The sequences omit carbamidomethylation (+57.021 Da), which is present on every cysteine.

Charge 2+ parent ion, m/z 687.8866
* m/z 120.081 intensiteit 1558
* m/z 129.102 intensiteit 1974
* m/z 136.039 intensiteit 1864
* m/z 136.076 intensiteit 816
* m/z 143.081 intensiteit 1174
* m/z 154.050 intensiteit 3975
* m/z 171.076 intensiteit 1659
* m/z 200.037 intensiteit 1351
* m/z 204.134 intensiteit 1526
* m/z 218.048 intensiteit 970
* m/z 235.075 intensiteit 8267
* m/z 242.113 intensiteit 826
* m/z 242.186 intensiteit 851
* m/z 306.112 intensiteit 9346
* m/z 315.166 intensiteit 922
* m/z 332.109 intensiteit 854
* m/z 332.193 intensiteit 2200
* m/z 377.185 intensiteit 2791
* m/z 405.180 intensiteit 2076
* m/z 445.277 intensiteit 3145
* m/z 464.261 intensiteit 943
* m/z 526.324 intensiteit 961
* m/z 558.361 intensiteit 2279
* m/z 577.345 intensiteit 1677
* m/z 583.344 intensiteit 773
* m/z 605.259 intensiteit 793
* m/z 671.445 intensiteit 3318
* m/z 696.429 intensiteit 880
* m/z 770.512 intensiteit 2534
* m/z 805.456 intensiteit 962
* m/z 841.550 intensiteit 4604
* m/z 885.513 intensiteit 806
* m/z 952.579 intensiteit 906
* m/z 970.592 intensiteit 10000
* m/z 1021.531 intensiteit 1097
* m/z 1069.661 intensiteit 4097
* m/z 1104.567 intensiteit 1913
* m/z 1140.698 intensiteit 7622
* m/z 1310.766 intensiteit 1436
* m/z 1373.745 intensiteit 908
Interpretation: SM(+15.99)AVEAVLLLQGK, near certain, 99%
PTMs: oxidation on M2
Chemical formula: C60H107N15O19S
Mass error: -0.1 ppm
Intensity explained: 74%
Bonds covered: 10 of 12
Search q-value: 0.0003
Ions assigned: y_2 (204.134), y_3 (332.193), y_4 (445.277), y_5 (558.361), y_6 (671.445), y_7 (770.512), y_8 (841.550), y_9 (970.592), y_10 (1069.661), y_11 (1140.698), b_2 (235.075), b_3 (306.112), b_4 (405.180), b_6 (605.259), y_1-H2O (129.102), y_3-NH3 (315.166), y_9-H2O (952.579), y_10-H2O(2+) (526.324), b_2-CH4SO (171.076), b_3-CH4SO (242.113), a_4 (377.185)

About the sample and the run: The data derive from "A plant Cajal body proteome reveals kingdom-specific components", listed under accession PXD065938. Sample origin: Nicotiana benthamiana. The study isolates plant Cajal bodies from Nicotiana benthamiana leaves by fluorescence-activated nuclei and particle sorting of coilin-GFP-labelled particles and profiles them by label-free proteomics against nuclear input and negative-control samples. TurboID proximity labelling with Cajal body proteins as baits, against free TurboID, complements the isolated proteome. The deposited runs are search-engine peak list partitions, each pooling spectra from all samples of one experiment. Sample conditions: material: leaf nuclear fractions and isolated Cajal bodies; extract: fluorescence-activated sorted nuclei and particles, crosslink reversed; method: label-free, Orbitrap Exploris 480, top20 HCD; pooled peak list. The sample was digested using trypsin. The peak lists were processed by MaxQuant, which moves fragments of known charge to their 1+ m/z.